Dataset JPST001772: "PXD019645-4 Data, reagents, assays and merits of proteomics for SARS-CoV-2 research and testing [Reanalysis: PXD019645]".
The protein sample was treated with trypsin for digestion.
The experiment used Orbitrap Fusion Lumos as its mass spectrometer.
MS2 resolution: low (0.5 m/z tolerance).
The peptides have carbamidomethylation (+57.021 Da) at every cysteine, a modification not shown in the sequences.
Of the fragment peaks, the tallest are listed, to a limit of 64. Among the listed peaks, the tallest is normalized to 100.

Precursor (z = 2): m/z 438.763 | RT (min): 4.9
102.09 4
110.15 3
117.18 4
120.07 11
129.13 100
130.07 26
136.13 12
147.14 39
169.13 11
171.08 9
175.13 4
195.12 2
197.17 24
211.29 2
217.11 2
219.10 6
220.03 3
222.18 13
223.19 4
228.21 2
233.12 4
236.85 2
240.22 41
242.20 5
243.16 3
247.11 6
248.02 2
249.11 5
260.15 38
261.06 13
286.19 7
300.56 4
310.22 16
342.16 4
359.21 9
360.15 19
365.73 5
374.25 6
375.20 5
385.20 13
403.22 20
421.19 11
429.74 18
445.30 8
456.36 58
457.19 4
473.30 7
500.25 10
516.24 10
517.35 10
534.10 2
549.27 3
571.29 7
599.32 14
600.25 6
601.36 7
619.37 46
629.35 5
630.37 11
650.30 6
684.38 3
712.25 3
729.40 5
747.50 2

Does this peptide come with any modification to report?
No, nothing to report.

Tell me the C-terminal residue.
K = lysine.

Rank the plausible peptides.
EKYPVLK, secure

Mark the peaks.
| m/z | ion |
|---|---|
| 147.14 | y_1 |
| 260.15 | y_2 |
| 359.21 | y_3 |
| 456.36 | y_4 |
| 619.37 | y_5 |
| 310.22 | y_5^2 |
| 747.50 | y_6 |
| 374.25 | y_6^2 |
| 421.19 | b_3 |
| 129.13 | y_1-H2O |
| 242.20 | y_2-H2O |
| 601.36 | y_5-H2O |
| 240.22 | b_2-H2O |
| 403.22 | b_3-H2O |
| 500.25 | b_4-H2O |
| 599.32 | b_5-H2O |
| 102.09 | a_1 |
| 429.74 | prec-H2O^2 |
| 136.13 | imm. Y |
| 457.19 | y_4+i |

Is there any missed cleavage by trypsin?
The missed-cleavage count is 1, with no cut after K2.

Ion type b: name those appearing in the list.
b3.